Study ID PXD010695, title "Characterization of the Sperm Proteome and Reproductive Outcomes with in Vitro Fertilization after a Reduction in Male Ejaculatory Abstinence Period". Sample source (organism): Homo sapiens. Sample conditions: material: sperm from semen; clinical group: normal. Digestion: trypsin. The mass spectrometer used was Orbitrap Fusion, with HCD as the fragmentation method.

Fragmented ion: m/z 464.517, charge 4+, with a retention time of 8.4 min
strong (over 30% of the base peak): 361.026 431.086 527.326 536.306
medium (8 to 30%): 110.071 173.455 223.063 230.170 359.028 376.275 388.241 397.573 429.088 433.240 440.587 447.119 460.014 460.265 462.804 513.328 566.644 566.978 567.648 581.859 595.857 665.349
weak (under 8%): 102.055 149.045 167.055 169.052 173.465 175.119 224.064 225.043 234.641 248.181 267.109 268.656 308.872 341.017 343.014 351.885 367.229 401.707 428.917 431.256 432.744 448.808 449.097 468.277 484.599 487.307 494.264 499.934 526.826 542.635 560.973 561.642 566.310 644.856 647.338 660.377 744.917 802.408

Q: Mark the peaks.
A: b5^2 527.326, y2 536.306, y3 665.349, intact tag 230.170, y1 376.275, H immonium 110.071, b6^2 595.857, b7^3 440.587, b4^2 462.804, b6^3 397.573, precursor-NH3^4 460.265, precursor-H2O^4 460.014, y4^2 401.707, b5^3 351.885, y4 802.408, b1 367.229, b2 468.277, y3-H2O 647.338, b4^3 308.872, y2^2 268.656, E immonium 102.055, b7^2 660.377, y8^2 744.917, y6^2 644.856, b2^2 234.641

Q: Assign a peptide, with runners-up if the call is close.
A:
  (+229.16)-HTVK(+229.16)EHEC(+57.02)K(+229.16): high, 99%

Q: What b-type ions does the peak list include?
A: b1, b2, b4, b5, b6 and b7.